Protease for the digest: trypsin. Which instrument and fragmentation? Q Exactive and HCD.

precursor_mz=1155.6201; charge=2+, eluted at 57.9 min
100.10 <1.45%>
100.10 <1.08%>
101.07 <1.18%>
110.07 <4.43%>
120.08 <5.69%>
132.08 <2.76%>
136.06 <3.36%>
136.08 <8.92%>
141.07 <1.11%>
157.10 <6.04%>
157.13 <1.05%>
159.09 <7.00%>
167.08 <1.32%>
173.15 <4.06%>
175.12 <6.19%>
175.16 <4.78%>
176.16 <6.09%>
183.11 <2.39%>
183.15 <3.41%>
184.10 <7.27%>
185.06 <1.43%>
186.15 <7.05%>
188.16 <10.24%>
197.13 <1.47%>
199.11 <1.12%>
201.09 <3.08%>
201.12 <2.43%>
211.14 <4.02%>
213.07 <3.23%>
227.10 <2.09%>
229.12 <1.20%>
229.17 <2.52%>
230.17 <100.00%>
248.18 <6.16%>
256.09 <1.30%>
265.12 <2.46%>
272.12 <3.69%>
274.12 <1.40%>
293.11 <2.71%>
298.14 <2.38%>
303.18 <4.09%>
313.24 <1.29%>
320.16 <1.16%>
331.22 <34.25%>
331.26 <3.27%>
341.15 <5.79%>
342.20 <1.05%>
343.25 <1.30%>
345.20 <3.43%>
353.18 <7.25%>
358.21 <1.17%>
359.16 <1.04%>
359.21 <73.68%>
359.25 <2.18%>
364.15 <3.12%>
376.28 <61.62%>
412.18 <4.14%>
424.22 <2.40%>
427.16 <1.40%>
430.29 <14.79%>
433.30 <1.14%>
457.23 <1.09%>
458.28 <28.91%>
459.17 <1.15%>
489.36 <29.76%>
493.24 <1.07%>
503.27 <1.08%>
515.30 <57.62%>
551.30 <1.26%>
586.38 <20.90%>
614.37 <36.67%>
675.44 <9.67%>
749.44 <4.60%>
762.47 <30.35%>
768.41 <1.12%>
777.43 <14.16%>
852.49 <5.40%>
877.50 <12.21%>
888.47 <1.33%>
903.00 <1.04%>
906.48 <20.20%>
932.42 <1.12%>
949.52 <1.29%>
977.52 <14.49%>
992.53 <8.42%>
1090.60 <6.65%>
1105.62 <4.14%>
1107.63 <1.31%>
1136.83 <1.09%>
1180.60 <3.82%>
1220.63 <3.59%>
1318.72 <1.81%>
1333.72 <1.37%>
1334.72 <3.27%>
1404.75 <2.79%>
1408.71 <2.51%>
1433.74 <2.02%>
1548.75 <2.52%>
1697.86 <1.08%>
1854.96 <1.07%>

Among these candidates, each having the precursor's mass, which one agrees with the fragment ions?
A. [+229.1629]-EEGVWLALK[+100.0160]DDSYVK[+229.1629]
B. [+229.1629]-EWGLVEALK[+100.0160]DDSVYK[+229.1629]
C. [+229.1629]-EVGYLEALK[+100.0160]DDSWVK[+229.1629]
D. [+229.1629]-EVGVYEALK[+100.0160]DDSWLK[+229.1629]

The answer is D. Counting the matched b and y ions gives 2 for A, 2 for B, 4 for C and 20 for D.

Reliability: good
Peak annotations:
376.28: y1
489.36: y2
675.44: y3
762.47: y4
877.50: y5
992.53: y6
1220.63: y7
1333.72: y8
1404.75: y9
359.21: b1
458.28: b2
515.30: b3
614.37: b4
777.43: b5
906.48: b6
977.52: b7
1090.60: b8
1318.72: b9
1433.74: b10
1548.75: b11
359.25: y1-NH3
888.47: b6-H2O
331.22: a1
430.29: a2
586.38: a4
749.44: a5
949.52: a7
157.10: int. VG
201.09: int. EA
265.12: int. YE-CO
274.12: int. SW
293.11: int. YE
320.16: int. GVY
342.20: int. LK[+100.0160]
364.15: int. YEA
457.23: int. LK[+100.0160]D
459.17: int. K[+100.0160]DD
136.08: immonium Y
159.09: immonium W
230.17: intact tag